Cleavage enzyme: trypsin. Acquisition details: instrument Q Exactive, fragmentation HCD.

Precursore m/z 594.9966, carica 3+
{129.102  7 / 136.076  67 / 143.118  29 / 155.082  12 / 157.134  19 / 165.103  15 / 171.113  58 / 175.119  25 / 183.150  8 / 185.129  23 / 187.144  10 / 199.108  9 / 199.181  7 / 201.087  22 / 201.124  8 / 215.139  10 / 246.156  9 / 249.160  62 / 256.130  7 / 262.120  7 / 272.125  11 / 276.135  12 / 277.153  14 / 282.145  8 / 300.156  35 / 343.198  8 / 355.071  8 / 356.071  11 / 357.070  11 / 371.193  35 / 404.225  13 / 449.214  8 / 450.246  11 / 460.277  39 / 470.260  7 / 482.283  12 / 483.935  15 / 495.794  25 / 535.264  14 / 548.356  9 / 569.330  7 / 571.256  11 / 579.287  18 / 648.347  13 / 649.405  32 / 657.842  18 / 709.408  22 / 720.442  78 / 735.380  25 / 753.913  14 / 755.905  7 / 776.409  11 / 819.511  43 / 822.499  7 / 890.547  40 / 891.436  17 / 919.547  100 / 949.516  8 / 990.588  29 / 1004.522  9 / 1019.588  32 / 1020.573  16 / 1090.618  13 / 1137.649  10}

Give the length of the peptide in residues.
The peptide is 16 residues long.

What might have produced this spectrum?
LYGPTNFAPIINHVAR
Assignment confidence: 0.99

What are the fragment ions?
- immonium Y, 136.076
- y1, 175.119
- y2, 246.156
- a2, 249.160
- internal GPT, 256.130
- b2, 277.153
- y8 2+, 460.277
- y4, 482.283
- y13 3+, 483.935
- y9 2+, 495.794
- y10 2+, 569.330
- y6, 709.408
- y14 2+, 753.913
- y7, 822.499
- y8, 919.547
- y9, 990.588
- y10, 1137.649
Another precursor seems to contribute: VAEAVATFLIR [z=2] - b2 171.113, b3 300.156, b4 371.193, b5 470.260, y4 548.356, y5 649.405, y6 720.442, y7 819.511, y8 890.547, y9 1019.588, y10 1090.618